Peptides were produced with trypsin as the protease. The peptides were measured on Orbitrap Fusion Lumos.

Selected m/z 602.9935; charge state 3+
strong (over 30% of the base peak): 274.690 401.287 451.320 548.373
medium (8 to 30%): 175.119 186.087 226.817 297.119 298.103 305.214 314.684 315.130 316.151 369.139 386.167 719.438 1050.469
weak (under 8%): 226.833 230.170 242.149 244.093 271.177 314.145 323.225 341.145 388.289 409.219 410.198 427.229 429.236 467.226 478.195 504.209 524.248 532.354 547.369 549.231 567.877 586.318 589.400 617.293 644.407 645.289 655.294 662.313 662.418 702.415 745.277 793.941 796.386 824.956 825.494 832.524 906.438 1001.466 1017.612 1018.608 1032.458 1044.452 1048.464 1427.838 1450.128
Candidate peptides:
- ANEAYLQGQLGNPK[TMTpro]: almost certain, 99%
Formula: C73[13C]7H128N20[15N]2O25
Precursor error: -0.5 ppm
Share of listed intensity explained: 61%
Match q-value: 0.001
Neutral mass: 1805.959 Da
Order not shown by the fragments: A1-N2, Q7-Q9
Peak assignments: 548.373 is y2, 274.690 is y2++, 451.320 is y1, 186.087 is b2, 315.130 is b3, 719.438 is y4, 297.119 is b3-H2O, 386.167 is b4, 305.214 is intact tag, 369.139 is b4-NH3, 298.103 is b3-NH3, 314.145 is internal QGQ, 242.149 is internal LQ, 549.231 is b5, 662.418 is y3, 244.093 is internal NE, 427.229 is internal LQGQ, 662.313 is b6, 832.524 is y5, 645.289 is b6-NH3, 478.195 is internal NEAY, 702.415 is y4-NH3, 644.407 is y3-H2O